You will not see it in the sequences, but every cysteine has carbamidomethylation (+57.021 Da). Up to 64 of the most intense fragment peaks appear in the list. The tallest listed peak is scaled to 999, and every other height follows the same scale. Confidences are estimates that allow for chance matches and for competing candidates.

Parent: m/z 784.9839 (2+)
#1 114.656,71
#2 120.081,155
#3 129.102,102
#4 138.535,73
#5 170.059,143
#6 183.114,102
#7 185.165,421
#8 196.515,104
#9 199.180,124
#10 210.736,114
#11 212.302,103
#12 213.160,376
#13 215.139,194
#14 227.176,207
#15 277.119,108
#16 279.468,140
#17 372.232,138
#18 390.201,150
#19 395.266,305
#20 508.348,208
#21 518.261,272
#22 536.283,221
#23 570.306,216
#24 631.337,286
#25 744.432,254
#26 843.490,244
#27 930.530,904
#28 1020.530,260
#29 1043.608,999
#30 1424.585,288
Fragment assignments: y1-H2O at 129.102; a2 at 185.165; internal LL-CO at 199.180; b2 at 213.160; internal TL at 215.139; internal LL at 227.176; y4 at 390.201; b4-H2O at 395.266; b5-H2O at 508.348; y5 at 518.261; y6 at 631.337; y7 at 744.432; y8 at 843.490; y9 at 930.530; y10 at 1043.608
Best hit: IVVTLLSVLIQEGGK 99%
Chemical formula: C72H129N17O21; Theoretical neutral mass: 1567.9549 Da; Precursor error: -1.0 ppm; Backbone bonds with an ion: 8 of 14; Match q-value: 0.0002; From protein: Acetyl-CoA acetyltransferase (ERG10, A0A1D8PH52); Residues: 361-375; Taxon: Candida albicans

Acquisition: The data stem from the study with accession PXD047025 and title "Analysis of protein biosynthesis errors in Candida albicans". Sample species: Candida albicans. The study develops mass spectrometry and bioinformatics pipelines to detect low-level amino acid misincorporation across the Candida albicans proteome. It compares a wild-type strain with an engineered strain that misincorporates leucine at high levels at CUG codons. Each lysate was split into 8 gel fractions, and the fractions were reinjected using exclusion lists. The sample: strain: T0; genotype: wild type; material: cells; medium: YPD; time: exponential phase (OD 1.0-1.5). The proteins were cleaved with trypsin. The instrument in this experiment was Q Exactive.